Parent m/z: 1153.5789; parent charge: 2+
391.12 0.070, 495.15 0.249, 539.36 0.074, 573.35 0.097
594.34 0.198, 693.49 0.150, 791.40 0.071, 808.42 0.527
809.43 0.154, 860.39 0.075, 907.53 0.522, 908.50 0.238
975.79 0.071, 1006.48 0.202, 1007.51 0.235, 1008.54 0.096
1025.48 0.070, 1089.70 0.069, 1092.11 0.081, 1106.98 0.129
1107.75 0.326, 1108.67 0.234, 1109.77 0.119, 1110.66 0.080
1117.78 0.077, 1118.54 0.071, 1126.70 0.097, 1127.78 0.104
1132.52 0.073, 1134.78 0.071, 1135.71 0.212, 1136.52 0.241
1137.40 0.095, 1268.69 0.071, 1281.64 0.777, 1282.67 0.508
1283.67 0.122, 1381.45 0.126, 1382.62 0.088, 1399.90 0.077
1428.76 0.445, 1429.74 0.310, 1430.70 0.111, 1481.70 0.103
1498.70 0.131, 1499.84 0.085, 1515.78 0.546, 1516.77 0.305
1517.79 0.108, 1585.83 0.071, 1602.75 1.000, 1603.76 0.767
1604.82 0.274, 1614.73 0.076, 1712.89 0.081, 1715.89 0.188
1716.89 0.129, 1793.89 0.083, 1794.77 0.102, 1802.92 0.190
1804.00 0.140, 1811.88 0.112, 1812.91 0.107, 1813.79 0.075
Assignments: y4 = 495.15, b5-18 = 573.35, y5 = 594.34, y6 = 693.49, y7 = 808.42, y7 isotope = 809.43, b8-18 = 860.39, y8 = 907.53, y8 isotope = 908.50, y17^2+ = 975.79, y9 = 1006.48, b9-18 = 1007.51, b9 = 1025.48, y10-18 = 1089.70, y10 = 1107.75, y10 isotope = 1108.67, y11 = 1281.64, y11 isotope = 1282.67, y12 = 1428.76, y12 isotope = 1429.74, b13-17 = 1481.70, b13 = 1498.70, b13 isotope = 1499.84, y13 = 1515.78, y13 isotope = 1516.77, y14 = 1602.75, y14 isotope = 1603.76, b15 = 1712.89, y15 = 1715.89, y15 isotope = 1716.89, b16-18 = 1793.89, y16 = 1802.92, y16 isotope = 1804.00, b16 = 1811.88, b16 isotope = 1812.91
Shortlist:
  INEFSISSFC[Propionamide]TVVDVVNFSK (confidence 90%)
Modified residues: propionamide on C10
Explained intensity: 75%
Backbone bonds with an ion: 14 of 19
Organism: Homo sapiens
Residues whose order the peaks leave open: I1-E3, N17-K20

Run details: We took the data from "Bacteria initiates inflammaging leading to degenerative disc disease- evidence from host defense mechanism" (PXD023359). Biological source: Homo sapiens. Experimental condition: clinical group: herniated disc. The sample was digested using trypsin. Recorded with CID fragmentation (instrument: LTQ Orbitrap Velos). The fragment scans are low resolution (about ±0.5 m/z).